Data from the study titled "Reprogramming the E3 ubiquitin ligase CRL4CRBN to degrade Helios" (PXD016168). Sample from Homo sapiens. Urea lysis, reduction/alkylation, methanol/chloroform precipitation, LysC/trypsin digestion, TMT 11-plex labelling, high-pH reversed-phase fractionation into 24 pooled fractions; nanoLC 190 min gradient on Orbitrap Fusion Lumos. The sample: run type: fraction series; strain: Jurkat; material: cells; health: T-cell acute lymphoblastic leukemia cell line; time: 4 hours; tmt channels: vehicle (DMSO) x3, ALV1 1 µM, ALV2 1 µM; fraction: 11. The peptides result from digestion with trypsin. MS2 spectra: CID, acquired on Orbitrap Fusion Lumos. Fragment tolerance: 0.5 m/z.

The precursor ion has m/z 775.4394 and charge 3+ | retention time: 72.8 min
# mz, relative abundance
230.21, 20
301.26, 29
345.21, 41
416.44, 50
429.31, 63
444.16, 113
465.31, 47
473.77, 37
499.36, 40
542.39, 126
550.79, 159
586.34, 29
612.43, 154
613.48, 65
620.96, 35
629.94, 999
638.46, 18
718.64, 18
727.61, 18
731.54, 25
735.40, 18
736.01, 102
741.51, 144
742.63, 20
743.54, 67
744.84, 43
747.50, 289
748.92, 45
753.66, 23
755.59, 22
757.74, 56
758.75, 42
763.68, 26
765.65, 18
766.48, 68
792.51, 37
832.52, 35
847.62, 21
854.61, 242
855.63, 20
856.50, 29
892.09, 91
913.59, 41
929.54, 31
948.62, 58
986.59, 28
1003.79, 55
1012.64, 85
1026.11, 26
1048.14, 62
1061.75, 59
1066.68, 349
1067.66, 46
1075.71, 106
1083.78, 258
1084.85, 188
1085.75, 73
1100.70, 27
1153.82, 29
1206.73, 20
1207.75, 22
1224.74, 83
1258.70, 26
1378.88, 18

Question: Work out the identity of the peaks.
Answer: b(1) (301.26), b(2) (429.31), y(4) (499.36), b(3) (542.39), y(10)^2 (550.79), y(11)^2 (586.34), y(12)-H2O^2 (620.96), y(12)^2 (629.94), y(14)^2 (736.01), b(5) (741.51), b(5) M+1 (742.63), y(15)^2 (792.51), y(7)-NH3 (832.52), y(16)-H2O^2 (847.62), b(6) (854.61), b(6) M+1 (855.63), y(16)^2 (856.50), y(17)^2 (892.09), b(16)^2 (913.59), y(18)^2 (948.62), y(9)-NH3 (986.59), y(19)^2 (1012.64), b(18)^2 (1026.11), b(8) (1066.68), b(8) M+1 (1067.66), b(19)^2 (1075.71), y(10) (1100.70), b(9) (1153.82), b(10)-H2O (1206.73), b(10)-NH3 (1207.75), b(10) (1224.74), y(12) (1258.70), b(12) (1378.88)

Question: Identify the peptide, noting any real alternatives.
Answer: (tmt)-AQLAQLPDSAPGPPPRPQVR (confident, 99%)

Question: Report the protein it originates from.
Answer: Carabin (TBC1D10C, Q8IV04), residues 348 to 367.